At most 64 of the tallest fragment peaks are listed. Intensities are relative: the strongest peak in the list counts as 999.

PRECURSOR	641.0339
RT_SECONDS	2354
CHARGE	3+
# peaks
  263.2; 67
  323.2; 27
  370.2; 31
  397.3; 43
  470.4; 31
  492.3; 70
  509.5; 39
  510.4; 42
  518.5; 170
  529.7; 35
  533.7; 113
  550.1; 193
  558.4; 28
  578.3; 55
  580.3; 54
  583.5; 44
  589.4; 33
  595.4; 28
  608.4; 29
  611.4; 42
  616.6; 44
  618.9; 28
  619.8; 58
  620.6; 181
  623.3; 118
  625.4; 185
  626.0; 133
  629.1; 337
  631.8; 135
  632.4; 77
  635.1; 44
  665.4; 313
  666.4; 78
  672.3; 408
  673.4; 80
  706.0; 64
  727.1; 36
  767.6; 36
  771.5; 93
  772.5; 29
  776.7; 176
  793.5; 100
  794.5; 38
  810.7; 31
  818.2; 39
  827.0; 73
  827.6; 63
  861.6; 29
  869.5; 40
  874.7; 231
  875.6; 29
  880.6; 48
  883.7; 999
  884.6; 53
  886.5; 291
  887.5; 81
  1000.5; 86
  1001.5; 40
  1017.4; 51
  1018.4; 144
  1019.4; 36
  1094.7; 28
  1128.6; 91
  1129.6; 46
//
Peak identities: 883.7 b16++; 672.3 b6; 629.1 b11++; 665.4 y6; 886.5 b8; 874.7 b16-H2O++ or y16-NH3++; 625.4 y11++; 776.7 b14++; 518.5 y9++; 793.5 y7; 771.5 b7; 1128.6 b10; 1000.5 b9; 887.5 b8 isotope; 673.4 b6 isotope; 666.4 y6 isotope; 1129.6 b10 isotope; 397.3 y7++; 1001.5 b9 isotope; 869.5 b8-NH3; 794.5 y7 isotope; 470.4 b4; 370.2 y3; 772.5 b7 isotope
Putative peptide: RISISDVDNKKPVVTIH
ID confidence: almost certain
Matched intensity: 62%
Bond coverage: 9 of 16
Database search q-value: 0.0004
Protein match: FRAS1-related extracellular matrix protein 2 (FREM2, Q5SZK8)
Residues: 1523-1539
Precursor neutral mass: 1920.080 Da
Peptide ends: one end was not made by the enzyme
Order taken from the database: R1-I4, S5-D6, P12-V14, T15-I16

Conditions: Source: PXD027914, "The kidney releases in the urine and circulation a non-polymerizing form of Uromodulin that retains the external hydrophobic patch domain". The sample analysed here came from Homo sapiens. Enzyme used for proteolysis: chymotrypsin. Fragmentation used: CID. The fragment scans are low resolution (about ±0.5 m/z).